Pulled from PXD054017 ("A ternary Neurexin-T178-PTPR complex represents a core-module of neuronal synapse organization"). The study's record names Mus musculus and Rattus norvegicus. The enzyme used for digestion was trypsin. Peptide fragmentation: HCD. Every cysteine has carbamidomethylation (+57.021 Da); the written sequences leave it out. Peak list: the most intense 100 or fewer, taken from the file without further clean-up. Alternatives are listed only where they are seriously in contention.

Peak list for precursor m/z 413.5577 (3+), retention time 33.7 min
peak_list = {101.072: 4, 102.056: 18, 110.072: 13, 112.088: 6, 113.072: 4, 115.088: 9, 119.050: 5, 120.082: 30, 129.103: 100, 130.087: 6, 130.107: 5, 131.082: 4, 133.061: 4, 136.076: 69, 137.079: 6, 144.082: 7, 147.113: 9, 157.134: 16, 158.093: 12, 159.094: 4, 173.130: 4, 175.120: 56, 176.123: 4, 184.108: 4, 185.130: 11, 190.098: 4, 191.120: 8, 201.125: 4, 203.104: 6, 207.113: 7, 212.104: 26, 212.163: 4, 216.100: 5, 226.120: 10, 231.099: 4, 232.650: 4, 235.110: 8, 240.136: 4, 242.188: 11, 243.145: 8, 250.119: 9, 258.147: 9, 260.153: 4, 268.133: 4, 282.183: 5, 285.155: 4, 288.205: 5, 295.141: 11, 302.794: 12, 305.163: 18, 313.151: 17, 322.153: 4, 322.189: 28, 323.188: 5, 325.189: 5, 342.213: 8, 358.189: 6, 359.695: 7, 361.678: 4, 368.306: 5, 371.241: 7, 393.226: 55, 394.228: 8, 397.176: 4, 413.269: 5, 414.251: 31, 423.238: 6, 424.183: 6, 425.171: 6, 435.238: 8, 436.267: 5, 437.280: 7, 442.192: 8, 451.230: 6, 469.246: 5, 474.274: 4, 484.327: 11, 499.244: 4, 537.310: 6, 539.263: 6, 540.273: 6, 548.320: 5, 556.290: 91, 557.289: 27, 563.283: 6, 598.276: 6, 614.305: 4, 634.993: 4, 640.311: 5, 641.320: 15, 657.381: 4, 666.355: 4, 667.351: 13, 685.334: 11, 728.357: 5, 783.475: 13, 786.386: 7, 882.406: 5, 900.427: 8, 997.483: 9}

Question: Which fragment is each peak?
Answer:
m/z 175.12: y1
m/z 322.19: y2
m/z 393.23: y3
m/z 556.29: y4
m/z 685.33: y5
m/z 786.39: y6
m/z 900.43: y7
m/z 997.48: y8
m/z 499.24: y8(2+)
m/z 242.19: b2
m/z 158.09: y1-NH3
m/z 305.16: y2-NH3
m/z 539.26: y4-NH3
m/z 882.41: y7-H2O
m/z 537.31: b5-NH3
m/z 666.36: b6-NH3
m/z 184.11: int. PN-CO
m/z 203.10: int. TE-CO
m/z 207.11: int. YA-CO
m/z 212.10: int. PN
m/z 216.10: int. NT
m/z 231.10: int. TE
m/z 235.11: int. YA
m/z 295.14: int. PNT-H2O
m/z 313.15: int. PNT
m/z 442.19: int. PNTE
m/z 102.06: imm E
m/z 112.09: imm R-NH3
m/z 120.08: imm F
m/z 136.08: imm Y
m/z 137.08: imm Y iso1
m/z 176.12: y1 iso1
m/z 394.23: y3 iso1
m/z 557.29: y4 iso1

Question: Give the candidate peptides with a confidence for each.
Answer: LKPNTEYAFR
Est. probability: 99%
Competing matches: none

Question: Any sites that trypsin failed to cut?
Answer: None were missed.